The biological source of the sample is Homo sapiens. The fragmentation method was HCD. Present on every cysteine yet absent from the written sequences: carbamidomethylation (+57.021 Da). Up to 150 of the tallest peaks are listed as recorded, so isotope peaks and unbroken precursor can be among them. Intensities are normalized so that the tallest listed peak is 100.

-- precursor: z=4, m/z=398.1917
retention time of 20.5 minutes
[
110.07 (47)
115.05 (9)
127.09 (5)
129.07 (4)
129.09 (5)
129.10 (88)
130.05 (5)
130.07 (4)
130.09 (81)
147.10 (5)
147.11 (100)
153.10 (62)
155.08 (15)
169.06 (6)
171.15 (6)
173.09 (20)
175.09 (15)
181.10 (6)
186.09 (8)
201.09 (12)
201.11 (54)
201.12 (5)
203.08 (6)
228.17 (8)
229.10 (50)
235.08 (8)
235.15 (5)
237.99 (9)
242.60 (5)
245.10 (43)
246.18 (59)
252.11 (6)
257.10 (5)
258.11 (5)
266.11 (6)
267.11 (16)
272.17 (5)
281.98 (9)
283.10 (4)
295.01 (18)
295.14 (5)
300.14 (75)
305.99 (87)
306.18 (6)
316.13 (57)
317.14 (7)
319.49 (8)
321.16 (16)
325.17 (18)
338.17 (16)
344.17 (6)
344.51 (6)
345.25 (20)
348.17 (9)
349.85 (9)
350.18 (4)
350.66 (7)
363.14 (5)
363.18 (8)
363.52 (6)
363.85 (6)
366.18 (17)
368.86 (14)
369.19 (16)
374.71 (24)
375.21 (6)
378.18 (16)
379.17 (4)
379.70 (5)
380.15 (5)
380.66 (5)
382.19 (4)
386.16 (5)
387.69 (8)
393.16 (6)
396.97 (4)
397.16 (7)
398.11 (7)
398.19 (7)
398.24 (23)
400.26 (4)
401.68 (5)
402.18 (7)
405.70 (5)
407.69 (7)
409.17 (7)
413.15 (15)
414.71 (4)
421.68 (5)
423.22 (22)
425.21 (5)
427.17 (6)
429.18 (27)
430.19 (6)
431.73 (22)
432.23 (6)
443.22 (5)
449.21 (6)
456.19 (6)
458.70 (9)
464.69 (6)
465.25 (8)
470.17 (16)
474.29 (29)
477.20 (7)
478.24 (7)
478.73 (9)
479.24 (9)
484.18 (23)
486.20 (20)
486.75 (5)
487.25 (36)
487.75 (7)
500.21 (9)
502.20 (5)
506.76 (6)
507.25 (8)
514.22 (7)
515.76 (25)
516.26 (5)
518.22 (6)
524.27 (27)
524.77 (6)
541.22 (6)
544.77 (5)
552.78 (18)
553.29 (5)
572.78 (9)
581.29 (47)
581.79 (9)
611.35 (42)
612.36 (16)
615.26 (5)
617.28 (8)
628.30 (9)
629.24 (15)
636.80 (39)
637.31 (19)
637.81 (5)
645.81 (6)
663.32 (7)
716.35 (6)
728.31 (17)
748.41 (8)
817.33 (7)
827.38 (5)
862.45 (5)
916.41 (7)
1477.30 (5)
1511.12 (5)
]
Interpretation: PMAEGGGQNHHEVVK
Reliability: 0.99
Elemental formula: C66H104N22O22S
Matched intensity: 58%
Backbone bonds with an ion: 12 of 14
Observed mass: 1588.738 Da
Order not shown by the fragments: P1-M2, G7-Q8
Fragment ions:
ion	m/z
y1	147.11
y1-H2O	129.10
y1-NH3	130.09
b3	300.14
y2	246.18
a2	201.11
b2	229.10
y11(2+)	581.29
Imm-H	110.07
y5	611.35
y12-H2O(2+)	636.80
y8-NH3(2+)	487.25
y4	474.29
b4	429.18
y9(2+)	524.27
y9-NH3(2+)	515.76
y6(2+)	374.71
y7-NH3(2+)	423.22
y7(2+)	431.73
y3	345.25
AE-CO internal	173.09
b5	486.20
y12-H2O(2+) isotope	637.31
y10(2+)	552.78
b8	728.31
HEV internal	366.18
y5 isotope	612.36
y10(3+) isotope	369.19
HE internal	267.11
MA-CO internal	175.09
y10(3+)	368.86
AE internal	201.09
y11-NH3(2+)	572.78
HEV-H2O internal	348.17
GG internal	115.05
y9(3+)	349.85
y11(2+) isotope	581.79
y2-H2O	228.17
y6	748.41
HEVV internal	465.25
GQ internal	186.09
precursor(4+)	398.19
NH internal	252.11
y7(2+) isotope	432.23
y5(2+)	306.18
y6(2+) isotope	375.21
y9(2+) isotope	524.77
y12(2+)	645.81
MA internal	203.08
y7	862.45
y12-H2O(2+) 2nd isotope	637.81
y8-H2O(2+)	486.75
y9-NH3(2+) isotope	516.26
y10(2+) isotope	553.29
AEG internal	258.11
y9(3+) isotope	350.18